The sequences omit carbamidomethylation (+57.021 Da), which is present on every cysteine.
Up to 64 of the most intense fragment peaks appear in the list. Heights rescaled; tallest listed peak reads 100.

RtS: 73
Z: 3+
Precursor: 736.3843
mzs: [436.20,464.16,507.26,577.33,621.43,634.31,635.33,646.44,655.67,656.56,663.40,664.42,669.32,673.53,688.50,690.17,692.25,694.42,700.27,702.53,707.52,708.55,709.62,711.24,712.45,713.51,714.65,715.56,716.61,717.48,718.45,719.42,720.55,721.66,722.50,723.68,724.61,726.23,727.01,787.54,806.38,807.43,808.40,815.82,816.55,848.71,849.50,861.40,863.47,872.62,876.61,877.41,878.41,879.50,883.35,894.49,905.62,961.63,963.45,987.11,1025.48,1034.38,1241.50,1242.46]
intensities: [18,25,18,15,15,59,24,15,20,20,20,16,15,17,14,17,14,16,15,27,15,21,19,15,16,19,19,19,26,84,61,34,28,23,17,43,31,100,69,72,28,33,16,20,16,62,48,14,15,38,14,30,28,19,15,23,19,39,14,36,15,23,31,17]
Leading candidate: TALPPDVSLPAVGQGAVGIECR
Est. probability: 90%
Next best: none close
PTMs: only the fixed ones
Calculated monoisotopic mass: 2206.1416 Da
Mass error: -4.8 ppm
Bond coverage: 8 of 21
Measured neutral mass: 2206.131 Da
Residues whose order the peaks leave open: T1-L3, P4-V7, S8-L9, P10-Q14, A16-V17, E20-R22
Peak labels: y3 at 464.16, y4 at 577.33, y5 at 634.31, y5 M+1 at 635.33, b7 at 694.42, b15^2 at 702.53, b17^2 at 787.54, y8 at 861.40, b19^2 at 872.62, b9 at 894.49, y19^2 at 961.63

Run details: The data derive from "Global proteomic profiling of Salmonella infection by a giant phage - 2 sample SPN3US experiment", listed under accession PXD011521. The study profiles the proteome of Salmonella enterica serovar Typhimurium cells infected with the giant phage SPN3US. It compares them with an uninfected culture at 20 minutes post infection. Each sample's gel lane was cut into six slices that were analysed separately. Protein cleavage by trypsin. Instrument of acquisition: LTQ Orbitrap Velos. Expect fragment mass errors of up to 0.5 m/z.